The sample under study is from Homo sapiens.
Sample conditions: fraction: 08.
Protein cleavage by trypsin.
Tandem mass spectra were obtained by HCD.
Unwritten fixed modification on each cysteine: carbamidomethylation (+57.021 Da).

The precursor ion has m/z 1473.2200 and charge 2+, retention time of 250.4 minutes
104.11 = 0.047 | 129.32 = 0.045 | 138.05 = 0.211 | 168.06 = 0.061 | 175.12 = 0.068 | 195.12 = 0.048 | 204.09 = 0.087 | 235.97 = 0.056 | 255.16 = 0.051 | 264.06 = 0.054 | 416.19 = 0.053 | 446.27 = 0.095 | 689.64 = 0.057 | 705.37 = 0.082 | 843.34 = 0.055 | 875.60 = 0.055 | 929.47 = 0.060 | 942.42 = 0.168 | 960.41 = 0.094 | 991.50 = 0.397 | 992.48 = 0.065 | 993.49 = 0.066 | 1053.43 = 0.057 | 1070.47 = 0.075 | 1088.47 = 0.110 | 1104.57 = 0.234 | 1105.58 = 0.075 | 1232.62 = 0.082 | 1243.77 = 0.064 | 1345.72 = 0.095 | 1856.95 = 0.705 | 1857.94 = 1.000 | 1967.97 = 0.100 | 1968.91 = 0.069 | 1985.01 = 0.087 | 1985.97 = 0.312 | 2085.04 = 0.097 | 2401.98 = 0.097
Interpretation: GAASEQSETVQPGDEILQLGGTAMQGLTR as its M+1 isotope (prob. 90%)
Formula: C121H202N36O47S | Theoretical neutral mass: 2943.4244 Da | Organism: Homo sapiens | Observed mass: 2944.425 Da (M+1 peak) | Stretches of unproven order: G1-V10, P12-I16, G20-A23, M24-Q25, G26-T28
Marked peaks: y1 (175.12), y4 (446.27), y6 (705.37), b9-H2O (843.34), b10-H2O (942.42), b10 (960.41), y10 (991.50), b11-H2O (1070.47), b11 (1088.47), y11 (1104.57), y12 (1232.62), y13 (1345.72), y18 (1856.95), y18 M+1 (1857.94), y19-NH3 (1967.97), y19 (1985.01)